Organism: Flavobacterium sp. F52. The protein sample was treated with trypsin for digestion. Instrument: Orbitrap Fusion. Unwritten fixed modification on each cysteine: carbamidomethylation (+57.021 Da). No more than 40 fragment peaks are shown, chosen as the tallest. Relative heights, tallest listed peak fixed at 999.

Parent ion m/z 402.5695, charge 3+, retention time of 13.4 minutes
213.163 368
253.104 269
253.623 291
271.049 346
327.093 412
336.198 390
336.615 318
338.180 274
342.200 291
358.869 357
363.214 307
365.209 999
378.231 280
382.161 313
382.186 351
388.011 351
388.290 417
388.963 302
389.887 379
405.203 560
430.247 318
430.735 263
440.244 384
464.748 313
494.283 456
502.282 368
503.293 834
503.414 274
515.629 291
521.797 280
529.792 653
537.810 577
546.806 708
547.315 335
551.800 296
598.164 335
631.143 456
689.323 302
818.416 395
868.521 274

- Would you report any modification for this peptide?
  Negative.

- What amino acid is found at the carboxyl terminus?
  That is lysine (K).

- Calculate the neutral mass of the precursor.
  1204.687 Da, i.e. (m/z − 1.00728) × 3.

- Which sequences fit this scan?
  ISHLTEHLKK, 95%

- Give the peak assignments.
  388.290	y3
378.231	y6 2+
868.521	y7
503.293	y8 2+
546.806	y9 2+
338.180	b3
818.416	b7
494.283	y8-H2O 2+
537.810	y9-H2O 2+
521.797	b9-NH3 2+

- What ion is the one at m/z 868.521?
  You are looking at y7 at m/z 868.521, which corresponds to the last 7 residues (LTEHLKK), charge 1+.

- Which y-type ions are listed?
  y3, y6, y7, y8 and y9.

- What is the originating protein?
  Small ribosomal subunit protein uS15 (rpsO, A0A1G5B0E8, Flavobacterium anhuiense), residues 35 to 44.